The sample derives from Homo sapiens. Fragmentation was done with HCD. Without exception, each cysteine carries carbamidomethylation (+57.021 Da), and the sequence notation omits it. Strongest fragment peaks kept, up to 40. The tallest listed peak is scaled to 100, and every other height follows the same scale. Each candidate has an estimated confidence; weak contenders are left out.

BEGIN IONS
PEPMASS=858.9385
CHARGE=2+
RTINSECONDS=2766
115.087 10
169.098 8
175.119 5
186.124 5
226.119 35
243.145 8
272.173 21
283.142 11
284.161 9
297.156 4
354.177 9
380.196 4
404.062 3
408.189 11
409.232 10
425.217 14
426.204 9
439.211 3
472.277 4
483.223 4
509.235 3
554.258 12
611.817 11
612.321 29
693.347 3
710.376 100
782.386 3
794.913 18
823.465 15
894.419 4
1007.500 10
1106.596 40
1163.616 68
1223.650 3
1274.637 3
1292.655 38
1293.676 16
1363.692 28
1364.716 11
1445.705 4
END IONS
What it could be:
#1 AGPQAEGPWLPGFHPR (confidence 99%)
Explained intensity: 79%
Cleavages seen: 11 of 15
Source protein: Probable tRNA (uracil-O(2)-)-methyltransferase (TRMT44, Q8IYL2)
Assigned peaks: 175.119 = y1, 226.119 = b3, 272.173 = y2, 283.142 = GPQ internal, 297.156 = PQA internal, 354.177 = b4, 408.189 = b5-NH3, 409.232 = y3, 425.217 = b5, 426.204 = PQAE internal, 439.211 = PGFH internal, 483.223 = PQAEG internal, 554.258 = b6, 693.347 = y6-NH3, 710.376 = y6, 794.913 = y14^2+, 823.465 = y7, 894.419 = b9, 1007.500 = b10, 1106.596 = y9, 1163.616 = y10, 1274.637 = y11-H2O, 1292.655 = y11, 1363.692 = y12, 1445.705 = b14